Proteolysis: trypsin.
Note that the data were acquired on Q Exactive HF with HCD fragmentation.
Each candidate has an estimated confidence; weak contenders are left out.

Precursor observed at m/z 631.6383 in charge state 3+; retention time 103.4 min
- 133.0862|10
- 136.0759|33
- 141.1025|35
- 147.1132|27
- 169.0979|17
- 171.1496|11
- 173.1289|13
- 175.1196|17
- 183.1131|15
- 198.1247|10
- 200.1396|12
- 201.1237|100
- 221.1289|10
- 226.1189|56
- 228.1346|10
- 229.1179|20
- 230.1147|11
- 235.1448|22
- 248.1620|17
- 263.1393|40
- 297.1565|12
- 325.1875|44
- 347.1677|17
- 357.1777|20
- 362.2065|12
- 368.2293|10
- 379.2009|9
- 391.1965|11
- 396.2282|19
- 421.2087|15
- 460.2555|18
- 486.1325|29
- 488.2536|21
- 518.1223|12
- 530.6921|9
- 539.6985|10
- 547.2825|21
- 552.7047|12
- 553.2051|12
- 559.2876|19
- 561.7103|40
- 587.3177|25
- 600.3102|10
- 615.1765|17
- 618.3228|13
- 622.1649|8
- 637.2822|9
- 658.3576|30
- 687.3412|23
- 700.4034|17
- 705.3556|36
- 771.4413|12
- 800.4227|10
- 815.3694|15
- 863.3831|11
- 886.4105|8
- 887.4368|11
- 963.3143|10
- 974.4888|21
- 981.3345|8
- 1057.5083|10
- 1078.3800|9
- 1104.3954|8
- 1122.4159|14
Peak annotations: 175.1196 -> y1, 347.1677 -> y3, 460.2555 -> y4, 547.2825 -> y5, 618.3228 -> y6, 705.3556 -> y7, 974.4888 -> y10, 229.1179 -> b2, 357.1777 -> b3, 600.3102 -> y6-H2O, 687.3412 -> y7-H2O, 800.4227 -> y8-H2O, 201.1237 -> a2
Likeliest peptide: DIQMTQTTS[Dehydrated]SLSASLGDR
Probability: 35%
Other candidates: DIQMTQTTSS[Dehydrated]LSASLGDR (35%); DIQMTQTTSSLS[Dehydrated]ASLGDR (10%); other (20%)
Precursor neutral mass: 1891.893 Da